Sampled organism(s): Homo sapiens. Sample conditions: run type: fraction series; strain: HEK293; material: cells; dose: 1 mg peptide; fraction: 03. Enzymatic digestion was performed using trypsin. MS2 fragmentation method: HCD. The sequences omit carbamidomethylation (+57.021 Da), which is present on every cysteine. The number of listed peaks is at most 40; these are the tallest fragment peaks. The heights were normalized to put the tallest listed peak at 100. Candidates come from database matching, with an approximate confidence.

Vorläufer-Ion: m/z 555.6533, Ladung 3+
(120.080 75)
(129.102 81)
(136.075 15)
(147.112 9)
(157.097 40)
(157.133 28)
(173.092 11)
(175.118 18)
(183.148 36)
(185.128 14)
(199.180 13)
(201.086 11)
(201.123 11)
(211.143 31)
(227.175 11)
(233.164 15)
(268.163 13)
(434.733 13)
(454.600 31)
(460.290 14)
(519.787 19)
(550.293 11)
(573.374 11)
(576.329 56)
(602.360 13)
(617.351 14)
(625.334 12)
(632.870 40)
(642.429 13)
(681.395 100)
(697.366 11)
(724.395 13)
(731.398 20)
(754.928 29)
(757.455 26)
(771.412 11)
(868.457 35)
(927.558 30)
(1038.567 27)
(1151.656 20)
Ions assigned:
m/z 147.112: y1
m/z 602.360: y5
m/z 731.398: y6
m/z 868.457: y7
m/z 434.733: y7²⁺
m/z 1038.567: y9
m/z 519.787: y9²⁺
m/z 1151.656: y10
m/z 576.329: y10²⁺
m/z 632.870: y11²⁺
m/z 681.395: y12²⁺
m/z 454.600: y12³⁺
m/z 754.928: y13²⁺
m/z 157.097: b1
m/z 625.334: b11²⁺
m/z 129.102: a1
m/z 183.148: internal PL-CO
m/z 199.180: internal LL-CO
m/z 211.143: internal PL
m/z 227.175: internal LL
m/z 120.080: Imm-F
Best hit: (+43.01)-IFPLLGLHEEGLRK
ID confidence: almost certain
Precursor error: -1.7 ppm; Taxon: Homo sapiens; Neutral mass: 1663.938 Da